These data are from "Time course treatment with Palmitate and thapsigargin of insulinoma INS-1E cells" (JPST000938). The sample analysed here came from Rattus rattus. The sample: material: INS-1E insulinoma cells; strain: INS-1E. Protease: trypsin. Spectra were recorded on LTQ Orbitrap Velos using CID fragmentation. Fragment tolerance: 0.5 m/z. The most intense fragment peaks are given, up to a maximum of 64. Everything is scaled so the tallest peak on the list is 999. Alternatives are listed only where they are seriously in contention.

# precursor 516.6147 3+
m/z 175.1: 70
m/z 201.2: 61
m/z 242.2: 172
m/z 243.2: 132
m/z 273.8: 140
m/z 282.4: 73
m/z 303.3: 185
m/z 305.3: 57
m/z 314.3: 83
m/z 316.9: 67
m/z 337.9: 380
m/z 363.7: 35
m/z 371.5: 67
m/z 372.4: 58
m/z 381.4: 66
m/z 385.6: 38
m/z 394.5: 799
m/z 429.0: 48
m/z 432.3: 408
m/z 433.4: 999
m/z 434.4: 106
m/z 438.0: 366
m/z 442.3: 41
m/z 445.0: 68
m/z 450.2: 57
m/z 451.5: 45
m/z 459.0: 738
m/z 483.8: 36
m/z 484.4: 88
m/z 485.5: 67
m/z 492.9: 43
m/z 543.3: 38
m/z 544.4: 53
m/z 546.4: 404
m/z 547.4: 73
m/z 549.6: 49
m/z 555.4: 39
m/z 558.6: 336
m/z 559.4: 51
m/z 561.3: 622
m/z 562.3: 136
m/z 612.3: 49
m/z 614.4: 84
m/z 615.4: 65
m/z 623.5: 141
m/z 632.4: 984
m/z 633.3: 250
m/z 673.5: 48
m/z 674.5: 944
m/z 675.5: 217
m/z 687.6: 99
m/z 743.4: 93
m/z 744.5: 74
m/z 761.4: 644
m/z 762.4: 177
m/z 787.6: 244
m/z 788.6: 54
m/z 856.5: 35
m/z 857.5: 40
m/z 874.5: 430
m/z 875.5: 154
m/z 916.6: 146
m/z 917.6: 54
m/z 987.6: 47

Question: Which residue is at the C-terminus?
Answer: R = arginine.

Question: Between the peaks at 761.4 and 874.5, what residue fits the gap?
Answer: A difference of 113.1 is observed; it matches leucine or isoleucine (L/I), residue mass 113.1.

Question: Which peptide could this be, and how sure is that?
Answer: [iTRAQ8plex]-QLQLEAEEQR
ID confidence: almost certain
Close rivals: nothing close

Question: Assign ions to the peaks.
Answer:
175.1  y1
273.8  b2++
303.3  y2
316.9  y5++
337.9  b3++
381.4  y6++
394.5  b4++
432.3  y3
433.4  b1
434.4  b1 13C
438.0  y7++
459.0  b5++
543.3  y4-H2O
546.4  b2
547.4  b2 13C
558.6  y9++
561.3  y4
562.3  y4 13C
614.4  b8-H2O++ or y5-H2O
623.5  b8++
632.4  y5
633.3  y5 13C
674.5  b3
675.5  b3 13C
687.6  b9++
743.4  y6-H2O
761.4  y6
762.4  y6 13C
787.6  b4
788.6  b4 13C
856.5  y7-H2O
857.5  y7-NH3
874.5  y7
875.5  y7 13C
916.6  b5
917.6  b5 13C
987.6  b6

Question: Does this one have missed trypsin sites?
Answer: Missed sites: 0.

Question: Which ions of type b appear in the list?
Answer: b1, b2, b3, b4, b5, b6, b8 and b9.